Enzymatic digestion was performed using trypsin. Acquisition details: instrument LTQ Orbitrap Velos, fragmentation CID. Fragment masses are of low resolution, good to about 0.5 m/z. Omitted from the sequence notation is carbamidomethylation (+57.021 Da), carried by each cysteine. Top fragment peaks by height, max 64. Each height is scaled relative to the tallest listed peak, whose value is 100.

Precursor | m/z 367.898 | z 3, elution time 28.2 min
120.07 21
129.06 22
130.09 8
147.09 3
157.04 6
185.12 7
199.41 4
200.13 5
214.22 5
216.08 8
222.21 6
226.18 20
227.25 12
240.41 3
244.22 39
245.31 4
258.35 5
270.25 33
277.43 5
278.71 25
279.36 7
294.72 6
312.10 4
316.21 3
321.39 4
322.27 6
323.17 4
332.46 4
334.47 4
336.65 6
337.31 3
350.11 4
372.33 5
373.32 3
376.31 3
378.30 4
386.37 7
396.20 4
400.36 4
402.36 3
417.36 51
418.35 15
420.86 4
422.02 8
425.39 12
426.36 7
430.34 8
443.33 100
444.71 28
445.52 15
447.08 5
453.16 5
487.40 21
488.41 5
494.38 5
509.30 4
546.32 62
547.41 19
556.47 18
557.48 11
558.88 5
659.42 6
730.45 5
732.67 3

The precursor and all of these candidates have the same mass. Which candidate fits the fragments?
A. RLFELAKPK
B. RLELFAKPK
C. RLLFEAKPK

Candidate A. Matched b and y fragment ions: 12 for A, 9 for B and 8 for C.

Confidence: secure
Peaks accounted for:
y4 443.33
b4 546.32
b3 417.36
y2 244.22
b2 270.25
y5++ 278.71
a1 or y1-H2O 129.06
immonium F 120.07
y2-H2O 226.18
b4 iso1 547.41
y5 556.47
b3 iso1 418.35
y4++ 222.21
b5 659.42
y3 372.33
b6 730.45
y1 147.09